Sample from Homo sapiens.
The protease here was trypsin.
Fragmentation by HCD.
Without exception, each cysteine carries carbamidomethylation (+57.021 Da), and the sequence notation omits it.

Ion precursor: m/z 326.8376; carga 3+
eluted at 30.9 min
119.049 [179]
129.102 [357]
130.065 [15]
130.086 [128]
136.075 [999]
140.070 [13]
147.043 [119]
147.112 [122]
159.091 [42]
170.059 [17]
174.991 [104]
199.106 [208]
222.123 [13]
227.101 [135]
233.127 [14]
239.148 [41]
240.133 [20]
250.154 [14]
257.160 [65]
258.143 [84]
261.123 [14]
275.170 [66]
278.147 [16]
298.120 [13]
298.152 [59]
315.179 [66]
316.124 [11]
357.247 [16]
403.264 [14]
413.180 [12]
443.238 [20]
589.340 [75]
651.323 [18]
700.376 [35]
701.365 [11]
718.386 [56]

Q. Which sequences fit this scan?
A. YPEWKQK - firm

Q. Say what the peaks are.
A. 147.11 -> y1, 275.17 -> y2, 403.26 -> y3, 589.34 -> y4, 718.39 -> y5, 240.13 -> y5+++, 261.12 -> b2, 129.10 -> y1-H2O, 130.09 -> y1-NH3, 257.16 -> y2-H2O, 258.14 -> y2-NH3, 700.38 -> y5-H2O, 701.37 -> y5-NH3, 233.13 -> a2, 199.11 -> internal PE-CO, 227.10 -> internal PE, 315.18 -> internal WK, 413.18 -> internal PEW, 443.24 -> internal WKQ, 136.08 -> immonium Y, 159.09 -> immonium W